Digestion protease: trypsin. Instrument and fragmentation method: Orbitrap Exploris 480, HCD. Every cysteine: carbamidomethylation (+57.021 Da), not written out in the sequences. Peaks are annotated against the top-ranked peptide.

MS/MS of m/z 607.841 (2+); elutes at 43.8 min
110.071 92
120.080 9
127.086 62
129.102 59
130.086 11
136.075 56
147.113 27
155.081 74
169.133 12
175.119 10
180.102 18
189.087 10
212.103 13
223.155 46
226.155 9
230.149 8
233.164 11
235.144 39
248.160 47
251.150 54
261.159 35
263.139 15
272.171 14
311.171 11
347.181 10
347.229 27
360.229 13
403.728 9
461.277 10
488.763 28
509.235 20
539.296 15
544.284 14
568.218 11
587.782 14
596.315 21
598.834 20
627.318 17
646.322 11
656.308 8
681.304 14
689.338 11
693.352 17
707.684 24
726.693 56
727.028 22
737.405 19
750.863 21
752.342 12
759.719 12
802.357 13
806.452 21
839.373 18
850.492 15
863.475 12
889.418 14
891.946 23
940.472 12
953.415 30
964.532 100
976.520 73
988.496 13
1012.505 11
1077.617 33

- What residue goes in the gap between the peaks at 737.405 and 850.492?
  They sit 113.087 apart, and that matches leucine or isoleucine (L/I) (residue mass 113.084).

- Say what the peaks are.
  110.071 immonium H | 175.119 y_1 | 223.155 a_2 | 251.150 b_2 | 272.171 y_2 | 403.728 b_7(2+) | 598.834 precursor-18(2+) | 737.405 y_6 | 806.452 b_7 | 850.492 y_7 | 964.532 y_8 | 1077.617 y_9

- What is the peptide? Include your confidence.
  HLNLTNIHPR
Estimated probability: 0.99
Another precursor seems to contribute: VYNSALNM(ox)CK (2+), giving 147.113 y_1 | 263.139 b_2 | 568.218 y_4 | 681.304 y_5 | 752.342 y_6 | 839.373 y_7 | 953.415 y_8